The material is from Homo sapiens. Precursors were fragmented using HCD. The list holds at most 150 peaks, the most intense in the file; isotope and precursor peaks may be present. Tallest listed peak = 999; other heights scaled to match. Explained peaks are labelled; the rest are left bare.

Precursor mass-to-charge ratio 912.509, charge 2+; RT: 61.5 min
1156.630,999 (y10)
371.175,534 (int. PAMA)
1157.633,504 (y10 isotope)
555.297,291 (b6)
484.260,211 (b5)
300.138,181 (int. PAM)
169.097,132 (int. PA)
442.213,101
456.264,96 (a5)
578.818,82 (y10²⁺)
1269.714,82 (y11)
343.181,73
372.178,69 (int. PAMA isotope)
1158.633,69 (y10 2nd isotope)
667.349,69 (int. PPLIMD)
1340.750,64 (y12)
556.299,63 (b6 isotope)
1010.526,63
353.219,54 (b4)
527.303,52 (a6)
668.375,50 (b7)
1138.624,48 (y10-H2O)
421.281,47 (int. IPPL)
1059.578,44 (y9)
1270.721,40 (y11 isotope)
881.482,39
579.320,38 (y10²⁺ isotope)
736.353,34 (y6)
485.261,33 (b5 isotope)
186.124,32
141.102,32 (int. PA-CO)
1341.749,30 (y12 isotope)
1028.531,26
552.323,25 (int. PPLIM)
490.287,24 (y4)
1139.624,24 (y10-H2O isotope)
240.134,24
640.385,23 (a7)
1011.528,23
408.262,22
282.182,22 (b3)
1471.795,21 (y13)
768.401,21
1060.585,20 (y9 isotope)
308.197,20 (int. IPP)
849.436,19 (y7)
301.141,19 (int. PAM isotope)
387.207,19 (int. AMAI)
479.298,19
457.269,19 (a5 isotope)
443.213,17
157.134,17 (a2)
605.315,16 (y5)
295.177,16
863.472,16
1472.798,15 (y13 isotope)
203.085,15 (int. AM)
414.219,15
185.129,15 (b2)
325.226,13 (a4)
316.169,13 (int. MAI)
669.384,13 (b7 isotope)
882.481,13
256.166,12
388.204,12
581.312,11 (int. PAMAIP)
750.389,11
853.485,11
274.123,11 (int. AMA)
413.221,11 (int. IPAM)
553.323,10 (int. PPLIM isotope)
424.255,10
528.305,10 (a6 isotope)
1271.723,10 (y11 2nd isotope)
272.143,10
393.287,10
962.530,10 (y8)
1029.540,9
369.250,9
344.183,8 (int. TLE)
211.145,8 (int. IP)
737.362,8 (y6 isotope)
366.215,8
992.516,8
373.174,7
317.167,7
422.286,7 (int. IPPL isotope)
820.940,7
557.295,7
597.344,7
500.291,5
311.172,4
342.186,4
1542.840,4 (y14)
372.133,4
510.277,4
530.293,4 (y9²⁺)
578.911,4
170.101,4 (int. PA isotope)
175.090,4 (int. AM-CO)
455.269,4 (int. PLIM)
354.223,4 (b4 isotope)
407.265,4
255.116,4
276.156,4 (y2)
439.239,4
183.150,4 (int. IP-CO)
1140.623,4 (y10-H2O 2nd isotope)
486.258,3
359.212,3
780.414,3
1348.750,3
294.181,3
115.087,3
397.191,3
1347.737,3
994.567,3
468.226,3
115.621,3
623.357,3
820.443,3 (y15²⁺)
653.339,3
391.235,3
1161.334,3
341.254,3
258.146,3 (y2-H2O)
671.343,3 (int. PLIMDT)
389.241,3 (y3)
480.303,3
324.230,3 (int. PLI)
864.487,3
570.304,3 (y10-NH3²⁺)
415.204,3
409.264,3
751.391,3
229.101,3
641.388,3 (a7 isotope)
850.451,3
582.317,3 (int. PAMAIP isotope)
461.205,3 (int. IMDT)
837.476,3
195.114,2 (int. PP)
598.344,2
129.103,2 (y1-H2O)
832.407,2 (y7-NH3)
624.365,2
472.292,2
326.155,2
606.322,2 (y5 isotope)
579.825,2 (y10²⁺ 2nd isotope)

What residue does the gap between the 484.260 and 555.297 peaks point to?
The gap equals 71.037 and corresponds to alanine (A), which has a residue mass of 71.037.

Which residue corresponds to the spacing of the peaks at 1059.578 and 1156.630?
Here the gap is 97.052, a match for proline (P) with its residue mass of 97.053.

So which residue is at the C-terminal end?
Lysine [K].

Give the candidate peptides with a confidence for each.
AIPAMAIPPLIMDTLEK
Confidence: secure
Runners-up: none found

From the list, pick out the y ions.
y2, y3, y4, y5, y6, y7, y8, y9, y10, y11, y12, y13, y14 and y15.

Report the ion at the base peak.
m/z: 1156.630 | Ion: y10 | Description: the last 10 residues (PPLIMDTLEK), charge 1+